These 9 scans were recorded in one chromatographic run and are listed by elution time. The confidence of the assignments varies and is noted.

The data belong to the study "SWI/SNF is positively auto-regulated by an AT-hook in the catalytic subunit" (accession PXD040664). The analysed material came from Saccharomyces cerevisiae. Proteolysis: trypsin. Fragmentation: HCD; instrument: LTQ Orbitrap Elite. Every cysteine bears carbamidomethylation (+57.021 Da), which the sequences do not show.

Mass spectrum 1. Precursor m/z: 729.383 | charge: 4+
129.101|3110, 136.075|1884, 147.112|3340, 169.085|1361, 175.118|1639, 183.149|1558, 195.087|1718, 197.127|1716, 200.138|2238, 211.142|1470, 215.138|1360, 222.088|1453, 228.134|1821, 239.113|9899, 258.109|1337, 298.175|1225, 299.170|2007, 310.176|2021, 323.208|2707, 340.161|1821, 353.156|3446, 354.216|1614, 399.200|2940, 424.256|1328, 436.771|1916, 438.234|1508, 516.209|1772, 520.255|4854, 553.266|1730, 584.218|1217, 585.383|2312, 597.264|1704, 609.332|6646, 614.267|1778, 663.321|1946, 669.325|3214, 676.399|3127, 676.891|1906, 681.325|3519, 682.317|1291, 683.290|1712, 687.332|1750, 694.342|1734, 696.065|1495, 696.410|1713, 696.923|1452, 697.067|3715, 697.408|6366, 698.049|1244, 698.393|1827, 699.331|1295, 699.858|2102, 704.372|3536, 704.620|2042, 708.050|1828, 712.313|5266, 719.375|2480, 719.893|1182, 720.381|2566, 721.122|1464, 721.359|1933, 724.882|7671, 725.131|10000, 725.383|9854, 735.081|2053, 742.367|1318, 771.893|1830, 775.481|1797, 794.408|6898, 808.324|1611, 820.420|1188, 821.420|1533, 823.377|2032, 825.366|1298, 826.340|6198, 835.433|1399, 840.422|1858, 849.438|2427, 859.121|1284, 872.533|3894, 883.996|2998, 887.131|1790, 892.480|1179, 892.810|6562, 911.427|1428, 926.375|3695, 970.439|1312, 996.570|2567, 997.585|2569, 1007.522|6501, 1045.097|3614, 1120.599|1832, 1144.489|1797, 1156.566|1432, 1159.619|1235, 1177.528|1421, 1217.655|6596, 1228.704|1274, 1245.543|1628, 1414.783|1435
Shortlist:
1. THTEQNN[Deamidated]PPKPQKPVPLNVLQDQYK, 60%
2. THTEQN[Deamidated]NPPKPQKPVPLNVLQDQYK, 35%
Protein match: Transcription regulatory protein SNF2 (SNF2, P22082)
Peaks accounted for (first sequence):
- 725.131: p-NH3^4+
- 239.113: b2
- 725.383: p-NH3^4+ 13C
- 724.882: p-H2O^4+
- 794.408: y6
- 609.332: y10^2+
- 1217.655: y10
- 892.810: y23^3+
- 1007.522: y8
- 697.408: y18^3+ 13C
- 826.340: b7
- 697.067: y18^3+
- 1045.097: y18^2+
- 681.325: y5
- 147.112: y1
- 129.101: y1-H2O
- 883.996: y15^2+
- 323.208: PPK internal
- 996.570: y17^2+
- 849.438: b15^2+
- 200.138: LN-CO internal
- 310.176: y2
- 663.321: y5-H2O
- 136.075: imm Y
- 840.422: b15-H2O^2+
- 1120.599: y9
- 698.393: y12-H2O^2+
- 228.134: LN internal
- 340.161: b3
- 687.332: b12^2+
- 553.266: y4
- 197.127: PV internal
- 597.264: b5
- 354.216: KPQ internal
- 808.324: b7-H2O
- 183.149: PL-CO internal
- 438.234: y3
- 211.142: PL internal
- 258.109: EQ internal
- 424.256: VPLN internal
- 742.367: b13-H2O^2+
- 859.121: y22^3+
- 1159.619: y20^2+

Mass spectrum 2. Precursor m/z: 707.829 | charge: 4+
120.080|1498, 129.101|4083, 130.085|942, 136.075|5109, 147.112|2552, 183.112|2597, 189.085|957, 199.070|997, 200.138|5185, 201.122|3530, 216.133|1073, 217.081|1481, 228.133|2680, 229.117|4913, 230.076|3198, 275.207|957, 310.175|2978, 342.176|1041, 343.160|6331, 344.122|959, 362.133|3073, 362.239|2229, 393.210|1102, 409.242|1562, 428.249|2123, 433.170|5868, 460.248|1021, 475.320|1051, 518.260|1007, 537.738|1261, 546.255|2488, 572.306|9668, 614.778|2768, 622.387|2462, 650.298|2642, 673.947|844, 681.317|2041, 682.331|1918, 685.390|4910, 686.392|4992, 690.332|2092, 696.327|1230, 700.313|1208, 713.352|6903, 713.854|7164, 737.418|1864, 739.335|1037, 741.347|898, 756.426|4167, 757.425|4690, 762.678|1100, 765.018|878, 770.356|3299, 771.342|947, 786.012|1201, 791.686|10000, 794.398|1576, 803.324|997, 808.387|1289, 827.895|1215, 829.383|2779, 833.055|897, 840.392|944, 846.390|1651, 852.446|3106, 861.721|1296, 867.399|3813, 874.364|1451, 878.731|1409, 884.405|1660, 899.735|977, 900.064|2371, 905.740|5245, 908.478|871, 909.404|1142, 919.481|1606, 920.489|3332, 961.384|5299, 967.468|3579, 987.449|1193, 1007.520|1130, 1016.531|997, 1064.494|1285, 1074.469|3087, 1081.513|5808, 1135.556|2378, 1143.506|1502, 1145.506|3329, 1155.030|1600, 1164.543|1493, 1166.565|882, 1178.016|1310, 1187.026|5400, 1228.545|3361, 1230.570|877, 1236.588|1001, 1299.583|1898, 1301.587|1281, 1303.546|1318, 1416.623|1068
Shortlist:
1. IN[Deamidated]NISAEDRADTDLAM[Oxidation]NDDDFLSKK, 80%
2. INN[Deamidated]ISAEDRADTDLAM[Oxidation]NDDDFLSKK, 15%
Protein match: Transcription regulatory protein SNF2 (SNF2, P22082)
Peaks accounted for (first sequence):
- 791.686: y21^3+
- 343.160: b3
- 1081.513: y9
- 1187.026: y21^2+
- 905.740: y24^3+
- 229.117: b2
- 129.101: y1-H2O
- 867.399: y23^3+
- 967.468: y8
- 201.122: a2
- 1228.545: y10
- 852.446: y7
- 829.383: y22^3+
- 614.778: y10^2+
- 650.298: y11^2+
- 147.112: y1
- 622.387: y5
- 362.239: y3
- 1299.583: y11
- 737.418: y6
- 1155.030: y21-CH4SO^2+
- 1143.506: y20^2+
- 120.080: imm F
- 1164.543: y10-CH4SO
- 1178.016: y21-H2O^2+
- 1064.494: y9-NH3
- 1301.587: b12
- 762.678: y20^3+
- 1416.623: b13
- 475.320: y4
- 275.207: y2
- 130.085: y1-NH3

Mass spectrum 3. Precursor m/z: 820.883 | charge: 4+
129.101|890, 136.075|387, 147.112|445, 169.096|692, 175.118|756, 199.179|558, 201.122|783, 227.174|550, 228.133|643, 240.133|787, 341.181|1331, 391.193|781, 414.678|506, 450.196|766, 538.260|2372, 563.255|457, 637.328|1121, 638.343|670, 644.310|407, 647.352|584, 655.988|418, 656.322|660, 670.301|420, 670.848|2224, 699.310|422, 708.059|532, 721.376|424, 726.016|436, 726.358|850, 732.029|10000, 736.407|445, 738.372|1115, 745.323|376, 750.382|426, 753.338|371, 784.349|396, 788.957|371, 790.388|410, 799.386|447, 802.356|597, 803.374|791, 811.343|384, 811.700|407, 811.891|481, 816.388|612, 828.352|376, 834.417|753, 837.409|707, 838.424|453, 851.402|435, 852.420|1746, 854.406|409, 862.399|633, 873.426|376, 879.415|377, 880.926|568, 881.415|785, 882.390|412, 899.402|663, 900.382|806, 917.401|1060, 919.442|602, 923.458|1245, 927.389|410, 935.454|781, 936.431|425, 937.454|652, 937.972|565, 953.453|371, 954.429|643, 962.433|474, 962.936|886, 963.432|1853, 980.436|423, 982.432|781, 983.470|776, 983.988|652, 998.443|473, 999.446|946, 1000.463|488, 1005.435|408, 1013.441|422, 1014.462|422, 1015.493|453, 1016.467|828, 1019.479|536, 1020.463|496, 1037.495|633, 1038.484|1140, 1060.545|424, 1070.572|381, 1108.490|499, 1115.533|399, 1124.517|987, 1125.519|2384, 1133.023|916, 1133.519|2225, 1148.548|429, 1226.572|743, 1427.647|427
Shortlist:
1. TSNNN[Deamidated]NVTAVPAATPANTNNSTSN[Deamidated]ANTVFSER, 30%
2. TSNN[Deamidated]NNVTAVPAATPANTNNSTSN[Deamidated]ANTVFSER, 25%
3. TSNNNN[Deamidated]VTAVPAATPANTNNSTSN[Deamidated]ANTVFSER, 25%
4. TSN[Deamidated]NNNVTAVPAATPANTNNSTSN[Deamidated]ANTVFSER, 20%
Protein match: SWI/SNF chromatin-remodeling complex subunit SWI1 (SWI1, P09547)
Peaks accounted for (first sequence):
- 1125.519: y10
- 538.260: y4
- 1133.519: y22^2+ 13C
- 963.432: y18^2+ 13C
- 852.420: y7
- 341.181: PAAT internal
- 923.458: y8
- 1038.484: y9
- 637.328: y5
- 738.372: y6
- 917.401: b9
- 1124.517: y22-NH3^2+
- 999.446: b10-NH3
- 1133.023: y22^2+
- 962.936: y18^2+
- 1016.467: b10
- 900.382: b9-NH3
- 240.133: PAA internal
- 391.193: y3
- 175.118: y1
- 834.417: y7-H2O
- 1226.572: y11
- 899.402: b9-H2O
- 954.429: y18-NH3^2+
- 816.388: p-H2O^4+
- 1108.490: y10-NH3
- 1020.463: y9-H2O
- 998.443: b10-H2O
- 563.255: y10^2+
- 1427.647: y13
- 1013.441: y19^2+
- 745.323: b7
- 828.352: b8-H2O

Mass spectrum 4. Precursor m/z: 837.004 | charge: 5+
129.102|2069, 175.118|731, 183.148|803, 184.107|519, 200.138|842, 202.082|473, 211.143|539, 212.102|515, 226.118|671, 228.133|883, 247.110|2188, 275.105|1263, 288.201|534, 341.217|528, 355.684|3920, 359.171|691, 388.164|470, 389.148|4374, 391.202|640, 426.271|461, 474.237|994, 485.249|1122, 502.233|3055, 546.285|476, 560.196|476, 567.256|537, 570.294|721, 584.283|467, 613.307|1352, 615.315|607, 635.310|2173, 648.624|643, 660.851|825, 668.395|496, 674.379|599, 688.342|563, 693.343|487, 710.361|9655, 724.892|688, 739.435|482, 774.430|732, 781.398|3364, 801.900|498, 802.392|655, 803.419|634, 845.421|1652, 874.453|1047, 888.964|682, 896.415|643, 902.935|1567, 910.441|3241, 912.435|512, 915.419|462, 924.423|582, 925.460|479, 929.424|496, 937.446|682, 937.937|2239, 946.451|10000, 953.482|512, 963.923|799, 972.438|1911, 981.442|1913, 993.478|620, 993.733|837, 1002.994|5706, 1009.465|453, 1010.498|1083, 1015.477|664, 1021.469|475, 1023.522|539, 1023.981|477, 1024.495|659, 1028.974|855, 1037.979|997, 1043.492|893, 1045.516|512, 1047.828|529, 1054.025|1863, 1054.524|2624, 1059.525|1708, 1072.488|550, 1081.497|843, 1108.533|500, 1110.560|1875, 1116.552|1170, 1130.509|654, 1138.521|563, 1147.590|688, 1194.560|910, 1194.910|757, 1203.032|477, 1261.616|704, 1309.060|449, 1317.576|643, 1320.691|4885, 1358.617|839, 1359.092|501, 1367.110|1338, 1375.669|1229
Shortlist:
1. NPFNKPNIETGEN[Ammonia-loss]HNGQSISNENDVKPISIEAPQFYR, 25%
2. NPFNKPNIETGENHN[Ammonia-loss]GQSISNENDVKPISIEAPQFYR, 25%
3. NPFN[Ammonia-loss]KPNIETGENHNGQSISNENDVKPISIEAPQFYR, 5%
4. NPFNKPNIETGENHNGQ[Ammonia-loss]SISNENDVKPISIEAPQFYR, 5%
5. other, 40%
Peaks accounted for (first sequence):
- 710.361: y5
- 1320.691: y11
- 355.684: y5^2+
- 781.398: y6
- 910.441: y7
- 1054.524: b9
- 981.442: b18^2+
- 972.438: b18-H2O^2+
- 1110.560: y9
- 1054.025: y18^2+
- 613.307: y4
- 1367.110: b25^2+
- 485.249: y3
- 1010.498: y17^2+
- 1037.979: b19^2+
- 228.133: NI internal
- 1028.974: b19-H2O^2+
- 1081.497: b20^2+
- 200.138: NI-CO internal
- 660.851: y11^2+
- 183.148: PI-CO internal
- 774.430: y13^2+
- 175.118: y1
- 359.171: b3
- 724.892: y12^2+
- 888.964: y15^2+
- 226.118: PQ internal
- 1024.495: b28^3+
- 1317.576: b24^2+
- 391.202: y6^2+
- 1138.521: b21^2+
- 1072.488: b20-H2O^2+
- 1023.522: y8
- 211.143: PI internal
- 184.107: a2
- 212.102: b2
- 953.482: y16^2+
- 1045.516: y18-NH3^2+
- 693.343: y5-NH3
- 1203.032: b22^2+
- 202.082: SN internal
- 584.283: b5-NH3
- 426.271: KPIS internal
- 1009.465: y27^3+
- 1309.060: b24-NH3^2+

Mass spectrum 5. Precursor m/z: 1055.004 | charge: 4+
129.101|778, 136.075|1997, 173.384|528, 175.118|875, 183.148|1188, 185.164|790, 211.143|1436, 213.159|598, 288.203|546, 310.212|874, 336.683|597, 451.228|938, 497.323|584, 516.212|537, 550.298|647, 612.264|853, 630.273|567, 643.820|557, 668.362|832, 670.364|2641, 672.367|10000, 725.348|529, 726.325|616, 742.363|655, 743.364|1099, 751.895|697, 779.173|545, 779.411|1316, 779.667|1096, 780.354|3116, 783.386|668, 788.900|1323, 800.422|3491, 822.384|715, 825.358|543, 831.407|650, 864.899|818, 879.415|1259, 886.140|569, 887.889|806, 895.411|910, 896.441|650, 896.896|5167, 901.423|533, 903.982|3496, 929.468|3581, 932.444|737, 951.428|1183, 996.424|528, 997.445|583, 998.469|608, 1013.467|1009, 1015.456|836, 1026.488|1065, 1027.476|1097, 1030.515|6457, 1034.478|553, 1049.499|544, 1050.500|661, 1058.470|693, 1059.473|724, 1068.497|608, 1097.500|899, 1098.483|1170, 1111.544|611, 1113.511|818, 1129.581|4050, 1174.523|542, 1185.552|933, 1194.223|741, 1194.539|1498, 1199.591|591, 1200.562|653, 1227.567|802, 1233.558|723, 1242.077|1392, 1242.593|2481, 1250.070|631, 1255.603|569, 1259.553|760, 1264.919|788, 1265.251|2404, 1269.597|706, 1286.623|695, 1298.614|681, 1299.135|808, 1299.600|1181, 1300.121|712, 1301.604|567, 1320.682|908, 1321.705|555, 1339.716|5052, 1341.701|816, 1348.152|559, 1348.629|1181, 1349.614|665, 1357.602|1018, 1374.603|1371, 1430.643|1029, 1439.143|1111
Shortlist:
1. ISNAN[Deamidated]EISANTNNTCTISTSKFESQYPIVTEQPSAEIR selected as M+1, 55%
2. ISNAN[Deamidated]EISANTNNTCTISTSKFESQ[Deamidated]YPIVTEQPSAEIR, 15%
3. ISN[Deamidated]ANEISANTNNTCTISTSKFESQ[Deamidated]YPIVTEQPSAEIR, 10%
4. other, 20%
Peaks accounted for (first sequence):
- 672.367: y6
- 1030.515: y9
- 1339.716: y12
- 1129.581: y10
- 929.468: y8
- 800.422: y7
- 670.364: y12^2+
- 136.075: imm Y
- 211.143: PI internal
- 183.148: PI-CO internal
- 1439.143: b26^2+
- 743.364: b7
- 1026.488: y37^4+
- 1430.643: b26-NH3^2+
- 1357.602: b25^2+
- 1185.552: b22^2+
- 175.118: y1
- 310.212: PIV internal
- 612.264: b6-H2O
- 1015.456: b10
- 668.362: PIVTEQ internal
- 185.164: IV-CO internal
- 751.895: y13^2+
- 1050.500: p-NH3^4+
- 1250.070: b23^2+
- 726.325: b7-NH3
- 213.159: IV internal
- 336.683: y6^2+
- 997.445: b10-H2O
- 630.273: b6
- 1321.705: y12-H2O
- 288.203: y2
- 901.423: b9
- 725.348: b7-H2O

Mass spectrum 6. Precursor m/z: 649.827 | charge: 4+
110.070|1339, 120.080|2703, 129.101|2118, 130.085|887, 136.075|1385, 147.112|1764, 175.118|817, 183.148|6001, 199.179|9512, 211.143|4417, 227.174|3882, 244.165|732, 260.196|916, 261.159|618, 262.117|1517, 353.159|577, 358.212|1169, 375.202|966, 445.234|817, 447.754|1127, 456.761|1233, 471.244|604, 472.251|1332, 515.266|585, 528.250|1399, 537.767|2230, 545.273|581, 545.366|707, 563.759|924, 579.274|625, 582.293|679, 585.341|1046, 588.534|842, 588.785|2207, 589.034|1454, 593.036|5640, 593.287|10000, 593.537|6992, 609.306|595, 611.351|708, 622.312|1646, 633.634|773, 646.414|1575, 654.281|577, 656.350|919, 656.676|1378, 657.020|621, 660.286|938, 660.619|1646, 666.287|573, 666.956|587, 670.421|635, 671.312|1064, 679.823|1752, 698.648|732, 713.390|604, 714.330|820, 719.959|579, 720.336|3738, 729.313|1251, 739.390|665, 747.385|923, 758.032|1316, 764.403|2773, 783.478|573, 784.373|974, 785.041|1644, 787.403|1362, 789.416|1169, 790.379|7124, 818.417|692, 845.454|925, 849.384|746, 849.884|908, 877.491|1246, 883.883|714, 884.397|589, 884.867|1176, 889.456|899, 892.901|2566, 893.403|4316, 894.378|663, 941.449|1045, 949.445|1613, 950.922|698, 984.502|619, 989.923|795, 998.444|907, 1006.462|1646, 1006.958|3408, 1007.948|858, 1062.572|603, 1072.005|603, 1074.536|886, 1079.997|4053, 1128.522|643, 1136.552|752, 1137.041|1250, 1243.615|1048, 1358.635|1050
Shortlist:
1. IIPLFNISDSHN[Deamidated]SEDEHTATLIK selected as M+1, 75%
2. IIPLFN[Deamidated]ISDSHN[Deamidated]SEDEHTATLIK, 15%
3. other, 10%
Protein match: Serine/threonine-protein kinase MEC1 (MEC1, P38111)
Peaks accounted for (first sequence):
- 593.287: y21^4+ 13C
- 199.179: a2
- 790.379: y21^3+
- 593.537: y21^4+ 13C2
- 593.036: y21^4+
- 893.403: y16^2+ 13C
- 1079.997: y19^2+
- 227.174: b2
- 720.336: y19^3+
- 1006.958: y18^2+ 13C
- 120.080: imm F
- 892.901: y16^2+
- 129.101: y1-H2O
- 147.112: y1
- 679.823: y12^2+
- 622.312: y11^2+
- 1006.462: y18^2+
- 949.445: y17^2+
- 646.414: y6
- 528.250: y14^3+
- 110.070: imm H
- 758.032: y20^3+
- 456.761: y8^2+
- 358.212: PLF internal
- 447.754: y8-H2O^2+
- 671.312: y18^3+
- 1358.635: y12
- 1243.615: y11
- 585.341: PLFNI internal
- 375.202: LFN internal
- 260.196: y2
- 849.884: y15^2+ 13C
- 130.085: y1-NH3
- 1136.552: y20^2+
- 849.384: y15^2+
- 545.366: y5
- 884.397: y16-NH3^2+
- 783.478: y7

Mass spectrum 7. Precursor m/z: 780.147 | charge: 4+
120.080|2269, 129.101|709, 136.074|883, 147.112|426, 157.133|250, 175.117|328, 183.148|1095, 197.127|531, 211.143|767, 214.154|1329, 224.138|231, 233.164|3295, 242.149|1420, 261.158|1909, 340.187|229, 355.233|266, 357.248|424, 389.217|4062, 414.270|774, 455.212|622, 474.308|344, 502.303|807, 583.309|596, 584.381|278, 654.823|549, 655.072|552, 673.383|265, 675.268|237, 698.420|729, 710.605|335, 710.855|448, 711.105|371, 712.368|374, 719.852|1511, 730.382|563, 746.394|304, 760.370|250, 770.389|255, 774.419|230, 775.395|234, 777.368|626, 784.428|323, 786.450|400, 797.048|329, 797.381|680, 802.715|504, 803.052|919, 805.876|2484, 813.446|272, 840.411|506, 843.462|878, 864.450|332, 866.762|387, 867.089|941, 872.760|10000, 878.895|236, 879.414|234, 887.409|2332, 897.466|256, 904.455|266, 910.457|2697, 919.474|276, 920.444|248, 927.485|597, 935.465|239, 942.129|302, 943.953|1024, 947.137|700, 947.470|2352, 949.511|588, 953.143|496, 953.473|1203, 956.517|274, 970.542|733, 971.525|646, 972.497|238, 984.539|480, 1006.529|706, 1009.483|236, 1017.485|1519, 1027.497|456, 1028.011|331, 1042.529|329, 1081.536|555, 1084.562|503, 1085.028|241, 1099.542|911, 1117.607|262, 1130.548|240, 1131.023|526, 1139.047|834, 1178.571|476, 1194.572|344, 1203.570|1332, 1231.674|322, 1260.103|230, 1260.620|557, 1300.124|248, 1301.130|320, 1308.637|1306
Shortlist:
1. FLQLPIEDKFLYGDGN[Ammonia-loss]GKGDNDNGLGPLK, 70%
2. other, 30%
Peaks accounted for:
- 872.760: y25^3+
- 389.217: b3
- 233.164: a2
- 910.457: y26^3+
- 805.876: y17^2+
- 887.409: y18^2+
- 120.080: imm F
- 261.158: b2
- 1017.485: y20^2+
- 719.852: y15^2+
- 242.149: LQ internal
- 1203.570: y23^2+
- 214.154: LQ-CO internal
- 1308.637: y25^2+
- 953.473: b27^3+
- 183.148: LP-CO internal
- 943.953: y19^2+
- 803.052: y23^3+ 13C
- 1099.542: y11
- 136.074: imm Y
- 1139.047: y22^2+
- 502.303: b4
- 414.270: y4
- 211.143: LP internal
- 698.420: y7
- 129.101: y1-H2O
- 777.368: y16^2+
- 455.212: PIED internal
- 927.485: y9
- 583.309: PIEDK internal
- 730.382: PIEDKF internal
- 1081.536: y21^2+
- 840.411: y24^3+
- 802.715: y23^3+
- 953.143: y27^3+
- 710.855: y15-H2O^2+
- 147.112: y1
- 357.248: y3
- 474.308: a4
- 1194.572: y23-H2O^2+
- 1042.529: y10
- 1231.674: b10
- 584.381: y6
- 956.517: b8
- 813.446: y8
- 355.233: LQL internal
- 1300.124: y25-NH3^2+
- 1130.548: y22-NH3^2+
- 878.895: y18-NH3^2+
- 774.419: b13-NH3^2+
- 1260.103: y24^2+
- 340.187: PIE internal

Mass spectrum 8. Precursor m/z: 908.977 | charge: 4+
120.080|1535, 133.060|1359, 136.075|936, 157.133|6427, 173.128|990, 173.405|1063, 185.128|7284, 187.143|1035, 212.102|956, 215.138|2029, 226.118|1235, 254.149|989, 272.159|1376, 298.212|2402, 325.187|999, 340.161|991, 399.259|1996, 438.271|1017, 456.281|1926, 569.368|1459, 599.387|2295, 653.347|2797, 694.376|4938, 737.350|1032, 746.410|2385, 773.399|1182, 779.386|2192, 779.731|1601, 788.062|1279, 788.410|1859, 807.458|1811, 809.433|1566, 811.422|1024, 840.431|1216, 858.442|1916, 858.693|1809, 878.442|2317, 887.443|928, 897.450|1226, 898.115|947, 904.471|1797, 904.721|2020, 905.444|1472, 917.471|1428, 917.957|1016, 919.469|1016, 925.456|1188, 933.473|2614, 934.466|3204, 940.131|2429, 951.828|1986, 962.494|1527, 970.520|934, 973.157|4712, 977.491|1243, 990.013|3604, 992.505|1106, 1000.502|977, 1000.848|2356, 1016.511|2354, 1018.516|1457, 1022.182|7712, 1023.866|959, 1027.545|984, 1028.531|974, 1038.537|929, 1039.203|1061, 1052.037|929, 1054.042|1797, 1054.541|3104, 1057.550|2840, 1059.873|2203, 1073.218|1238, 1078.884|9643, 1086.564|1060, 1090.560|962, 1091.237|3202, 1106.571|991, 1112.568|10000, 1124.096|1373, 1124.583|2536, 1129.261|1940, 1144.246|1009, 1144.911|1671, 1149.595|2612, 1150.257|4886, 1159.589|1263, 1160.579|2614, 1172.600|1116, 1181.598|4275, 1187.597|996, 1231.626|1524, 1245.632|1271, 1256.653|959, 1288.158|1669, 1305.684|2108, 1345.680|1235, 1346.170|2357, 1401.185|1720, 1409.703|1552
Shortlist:
1. ALLTGLFVQDNVN[Deamidated]KDAVTDRLASVETDM[Oxidation]PLTLR, 75%
2. ALLTGLFVQDN[Deamidated]VNKDAVTDRLASVETDM[Oxidation]PLTLR, 5%
3. other, 20%
Peaks accounted for (first sequence):
- 1112.568: y30^3+
- 1078.884: y29^3+
- 1022.182: y27^3+
- 185.128: b2
- 157.133: a2
- 1150.257: y31^3+
- 973.157: y26^3+
- 1181.598: y21^2+
- 1149.595: y21-CH4SO^2+
- 940.131: y25^3+
- 298.212: b3
- 746.410: y6
- 1346.170: y24^2+ 13C
- 599.387: y5
- 1059.873: y28^3+
- 215.138: LT internal
- 904.721: p-NH3^4+
- 399.259: b4
- 456.281: b5
- 858.442: y15-NH3^2+
- 904.471: p-H2O^4+
- 1401.185: y25-NH3^2+
- 1288.158: y23^2+
- 809.433: y14^2+
- 1409.703: y25^2+
- 120.080: imm F
- 962.494: y8
- 569.368: b6
- 917.471: y16^2+
- 272.159: LTG internal
- 1124.096: y20^2+
- 788.062: y21^3+
- 1345.680: y24^2+
- 897.450: y24^3+
- 1172.600: y10-H2O
- 1086.564: b20^2+
- 187.143: LT-CO internal
- 438.271: b5-H2O
- 254.149: LTG-H2O internal
- 1027.545: y9-CH4SO

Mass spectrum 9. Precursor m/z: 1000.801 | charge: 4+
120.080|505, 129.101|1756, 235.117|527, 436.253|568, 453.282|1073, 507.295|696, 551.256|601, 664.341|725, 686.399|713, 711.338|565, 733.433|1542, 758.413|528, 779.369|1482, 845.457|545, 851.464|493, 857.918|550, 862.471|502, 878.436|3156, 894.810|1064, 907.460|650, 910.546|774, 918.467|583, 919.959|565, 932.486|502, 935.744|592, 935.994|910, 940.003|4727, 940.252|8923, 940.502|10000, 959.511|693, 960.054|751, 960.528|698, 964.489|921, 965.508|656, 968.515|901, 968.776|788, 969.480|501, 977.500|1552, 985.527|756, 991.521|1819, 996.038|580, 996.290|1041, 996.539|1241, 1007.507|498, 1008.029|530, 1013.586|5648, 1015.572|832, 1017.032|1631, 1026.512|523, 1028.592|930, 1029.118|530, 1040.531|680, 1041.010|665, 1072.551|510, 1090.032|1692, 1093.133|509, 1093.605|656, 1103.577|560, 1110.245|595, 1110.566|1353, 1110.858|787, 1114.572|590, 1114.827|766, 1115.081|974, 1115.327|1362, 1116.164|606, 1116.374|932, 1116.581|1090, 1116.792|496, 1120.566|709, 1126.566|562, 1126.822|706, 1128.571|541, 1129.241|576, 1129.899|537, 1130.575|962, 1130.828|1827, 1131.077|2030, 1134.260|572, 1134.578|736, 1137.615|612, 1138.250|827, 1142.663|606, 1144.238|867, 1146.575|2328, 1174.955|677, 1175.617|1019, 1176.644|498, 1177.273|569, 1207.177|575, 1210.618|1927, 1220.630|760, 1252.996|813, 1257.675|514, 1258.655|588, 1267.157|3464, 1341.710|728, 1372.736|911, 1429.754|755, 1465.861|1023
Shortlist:
1. KIPHDLNFLQESYEVEHVIQIPLNKPLLTEELAK selected as M+2, 90%
Calculated mass: 3997.1565 Da; Bonds covered: 14 of 33; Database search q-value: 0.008; Protein match: Transcription initiation factor TFIID subunit 14 (TAF14, P35189); Order taken from the database: K1-I2, D5-F8, L9-Y13, P22-K25, P26-K34
Peaks accounted for:
- 940.502: y32^4+ 13C2
- 940.252: y32^4+ 13C
- 1013.586: y9
- 940.003: y32^4+
- 1267.157: b21^2+
- 1146.575: b19^2+
- 1210.618: b20^2+
- 129.101: y1-H2O
- 1090.032: b18^2+
- 733.433: y13^2+
- 996.539: p-NH3^4+ 13C2
- 453.282: PLNK internal
- 996.290: p-NH3^4+ 13C
- 1465.861: y13
- 1028.592: y18^2+
- 1252.996: y32^3+
- 910.546: y16^2+
- 1220.630: y31^3+
- 686.399: b6-H2O
- 507.295: y9^2+
- 1040.531: b17^2+
- 1174.955: y30^3+
- 965.508: b8
- 907.460: b15^2+
- 1142.663: y20^2+
- 1258.655: b21-NH3^2+
- 996.038: p-NH3^4+
- 1207.177: y21^2+
- 857.918: b14^2+
- 1093.133: y19^2+
- 120.080: imm F